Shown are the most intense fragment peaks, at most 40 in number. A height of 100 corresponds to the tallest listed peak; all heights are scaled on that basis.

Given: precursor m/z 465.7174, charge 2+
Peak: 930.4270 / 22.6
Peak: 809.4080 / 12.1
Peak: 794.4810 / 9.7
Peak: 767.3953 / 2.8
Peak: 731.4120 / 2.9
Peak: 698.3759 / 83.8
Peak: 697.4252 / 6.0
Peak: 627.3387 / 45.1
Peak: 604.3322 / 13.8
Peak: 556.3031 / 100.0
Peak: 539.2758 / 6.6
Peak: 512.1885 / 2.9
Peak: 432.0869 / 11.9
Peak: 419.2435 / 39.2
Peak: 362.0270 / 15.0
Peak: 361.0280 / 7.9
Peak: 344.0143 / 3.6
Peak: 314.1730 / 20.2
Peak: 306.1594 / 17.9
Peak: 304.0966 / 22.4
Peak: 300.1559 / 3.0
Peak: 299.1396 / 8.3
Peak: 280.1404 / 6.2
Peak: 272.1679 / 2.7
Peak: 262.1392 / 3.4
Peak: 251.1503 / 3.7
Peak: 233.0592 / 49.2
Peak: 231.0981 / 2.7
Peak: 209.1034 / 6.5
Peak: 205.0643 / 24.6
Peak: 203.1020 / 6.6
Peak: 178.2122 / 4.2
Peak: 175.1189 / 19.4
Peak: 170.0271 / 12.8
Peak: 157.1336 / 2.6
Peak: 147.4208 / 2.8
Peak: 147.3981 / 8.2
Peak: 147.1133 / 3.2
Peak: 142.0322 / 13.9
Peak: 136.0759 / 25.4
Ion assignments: 175.1189 [y1], 205.0643 [a2], 209.1034 [internal AH], 233.0592 [b2], 251.1503 [internal HL], 280.1404 [internal AAH], 304.0966 [b3], 306.1594 [y2], 314.1730 [y5^2+], 419.2435 [y3], 512.1885 [b5], 539.2758 [y4-NH3], 556.3031 [y4], 627.3387 [y5], 698.3759 [y6], 809.4080 [y7-H2O], 930.4270 [precursor]
Peptide: CEAAHLMR, probability 99%
Theoretical neutral mass: 929.4211 Da
Mass error: -1.0 ppm
Backbone bonds with an ion: 6 of 7
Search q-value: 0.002
Stretches of unproven order: C1-E2

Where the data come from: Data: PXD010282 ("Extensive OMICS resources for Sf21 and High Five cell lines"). Organisms in this study: Spodoptera frugiperda and Trichoplusia ni. Sample conditions: strain: High Five; material: cells; extract: tryptic peptides, high pH reversed-phase prefractionated; method: MaxQuant Andromeda peak list, HCD FTMS. Protease used: trypsin. Processing: isotope clusters collapsed and converted to charge 1; other peaks left as measured.